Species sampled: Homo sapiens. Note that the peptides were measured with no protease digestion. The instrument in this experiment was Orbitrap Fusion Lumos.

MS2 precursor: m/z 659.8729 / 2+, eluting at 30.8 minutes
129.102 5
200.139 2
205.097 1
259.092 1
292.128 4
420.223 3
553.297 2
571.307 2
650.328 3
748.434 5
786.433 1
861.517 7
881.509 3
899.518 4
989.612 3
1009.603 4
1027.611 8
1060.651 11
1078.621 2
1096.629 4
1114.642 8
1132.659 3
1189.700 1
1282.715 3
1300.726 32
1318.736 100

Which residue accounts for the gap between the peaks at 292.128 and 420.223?
The gap equals 128.095 and corresponds to lysine (K), which has a residue mass of 128.095.

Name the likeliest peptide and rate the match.
EEAKLSKIKSW
Conf.: high
Close rivals: none

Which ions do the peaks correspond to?
205.097 → y1
292.128 → y2
420.223 → y3
748.434 → y6
861.517 → y7
989.612 → y8
1060.651 → y9
1189.700 → y10
259.092 → b2
571.307 → b5
786.433 → b7
899.518 → b8
1027.611 → b9
1114.642 → b10
553.297 → b5-H2O
881.509 → b8-H2O
1009.603 → b9-H2O
1096.629 → b10-H2O
1318.736 → parent

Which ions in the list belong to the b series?
b2, b5, b7, b8, b9 and b10.

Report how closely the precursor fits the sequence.
Theory gives m/z 659.8719; the error is then +1.5 ppm.

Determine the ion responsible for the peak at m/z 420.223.
m/z 420.223 is assigned as y3, that is, the last 3 residues (KSW), charge 1+.

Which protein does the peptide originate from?
Prolyl 4-hydroxylase subunit alpha-2 (P4HA2, O15460), residues 51 to 61.